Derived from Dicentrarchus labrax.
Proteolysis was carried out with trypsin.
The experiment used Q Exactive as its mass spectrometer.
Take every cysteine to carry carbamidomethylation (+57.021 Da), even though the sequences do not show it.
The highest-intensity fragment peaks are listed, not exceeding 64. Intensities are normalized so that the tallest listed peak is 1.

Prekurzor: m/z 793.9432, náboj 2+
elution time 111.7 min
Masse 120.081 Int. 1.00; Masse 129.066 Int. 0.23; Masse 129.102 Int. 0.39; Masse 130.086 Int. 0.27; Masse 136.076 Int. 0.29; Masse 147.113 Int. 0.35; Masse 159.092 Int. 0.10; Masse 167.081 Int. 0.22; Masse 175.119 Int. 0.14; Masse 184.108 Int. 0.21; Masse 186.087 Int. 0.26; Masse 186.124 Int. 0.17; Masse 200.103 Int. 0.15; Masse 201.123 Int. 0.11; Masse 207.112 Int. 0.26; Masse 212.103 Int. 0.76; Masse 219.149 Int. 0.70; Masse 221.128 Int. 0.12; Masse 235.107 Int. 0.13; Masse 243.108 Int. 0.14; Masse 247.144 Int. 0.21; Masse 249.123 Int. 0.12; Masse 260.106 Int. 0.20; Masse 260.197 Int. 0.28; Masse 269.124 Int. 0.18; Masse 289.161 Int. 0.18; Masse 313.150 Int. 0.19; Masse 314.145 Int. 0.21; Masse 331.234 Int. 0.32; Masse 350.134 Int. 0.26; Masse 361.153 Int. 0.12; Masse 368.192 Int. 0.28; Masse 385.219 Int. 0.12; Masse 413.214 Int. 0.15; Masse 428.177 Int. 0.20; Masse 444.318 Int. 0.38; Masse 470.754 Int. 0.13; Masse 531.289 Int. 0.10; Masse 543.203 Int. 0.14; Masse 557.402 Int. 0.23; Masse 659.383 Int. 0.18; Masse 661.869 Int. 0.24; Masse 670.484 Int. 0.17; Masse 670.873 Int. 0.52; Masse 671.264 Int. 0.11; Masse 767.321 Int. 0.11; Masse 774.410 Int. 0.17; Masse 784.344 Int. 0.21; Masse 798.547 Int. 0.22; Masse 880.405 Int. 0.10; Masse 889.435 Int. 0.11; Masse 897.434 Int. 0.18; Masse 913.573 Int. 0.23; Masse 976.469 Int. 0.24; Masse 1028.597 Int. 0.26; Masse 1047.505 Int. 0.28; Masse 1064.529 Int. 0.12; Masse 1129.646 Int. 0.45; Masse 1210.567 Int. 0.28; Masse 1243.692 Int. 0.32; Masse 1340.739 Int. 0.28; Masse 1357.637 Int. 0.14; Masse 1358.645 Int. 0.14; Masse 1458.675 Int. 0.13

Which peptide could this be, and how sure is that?
FVPNTDDQIILALK
How sure: very high, 99%

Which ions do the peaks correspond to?
147.11 y(1), 260.20 y(2), 331.23 y(3), 444.32 y(4), 557.40 y(5), 670.48 y(6), 798.55 y(7), 913.57 y(8), 1028.60 y(9), 1129.65 y(10), 1243.69 y(11), 1340.74 y(12), 670.87 y(12)^2, 247.14 b(2), 129.10 y(1)-H2O, 130.09 y(1)-NH3, 661.87 y(12)-H2O^2, 219.15 a(2), 184.11 int. PN-CO, 212.10 int. PN, 313.15 int. PNT, 428.18 int. PNTD, 543.20 int. PNTDD, 671.26 int. PNTDDQ, 120.08 immonium F

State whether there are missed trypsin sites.
It has none.

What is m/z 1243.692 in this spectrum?
The peak at m/z 1243.692 is assigned to y(11), which represents the last 11 residues (NTDDQIILALK), charge 1+.

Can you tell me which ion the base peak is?
The peak at m/z 120.081 comes from immonium F, that is, the immonium ion of phenylalanine.